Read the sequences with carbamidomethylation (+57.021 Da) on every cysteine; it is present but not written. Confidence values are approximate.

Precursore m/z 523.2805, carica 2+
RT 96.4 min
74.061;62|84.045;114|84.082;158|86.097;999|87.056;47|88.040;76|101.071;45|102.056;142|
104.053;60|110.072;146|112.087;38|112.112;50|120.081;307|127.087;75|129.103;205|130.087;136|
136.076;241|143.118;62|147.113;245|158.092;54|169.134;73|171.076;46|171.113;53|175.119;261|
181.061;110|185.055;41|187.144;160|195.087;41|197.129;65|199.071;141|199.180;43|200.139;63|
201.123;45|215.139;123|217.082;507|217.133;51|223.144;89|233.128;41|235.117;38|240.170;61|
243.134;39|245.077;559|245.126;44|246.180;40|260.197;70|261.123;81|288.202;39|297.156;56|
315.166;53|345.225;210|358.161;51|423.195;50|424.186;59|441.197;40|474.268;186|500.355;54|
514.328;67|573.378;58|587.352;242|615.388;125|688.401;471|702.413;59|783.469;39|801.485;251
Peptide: DELTLEGIR - very high, 99%
Mods: none; Elemental formula: C44H76N12O17; Calculated mass: 1044.5451 Da; Share of listed intensity explained: 59%; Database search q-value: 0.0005; Order taken from the database: D1-E2
Ion assignments: imm. L/I at 86.097; b2 at 245.077; a2 at 217.082; y6 at 688.401; y1 at 175.119; y7 at 801.485; y5 at 587.352; y3 at 345.225; y4 at 474.268; internal-LT-CO at 187.144; imm. E at 102.056; internal-LT at 215.139; imm. E-H2O at 84.045; a1 at 88.040; internal-LT-H2O at 197.129; internal-GI-CO at 143.118; imm. T at 74.061; y1-NH3 at 158.092; internal-GI at 171.113; b3 at 358.161; b4-H2O at 441.197; internal-EL at 243.134; y7-H2O at 783.469; y2 at 288.202; imm. R-NH3 at 112.087

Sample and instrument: Organisms in this study: Caenorhabditis elegans and Homo sapiens. Enzymatic digestion was performed using trypsin. Instrument and fragmentation method: Q Exactive HF, HCD.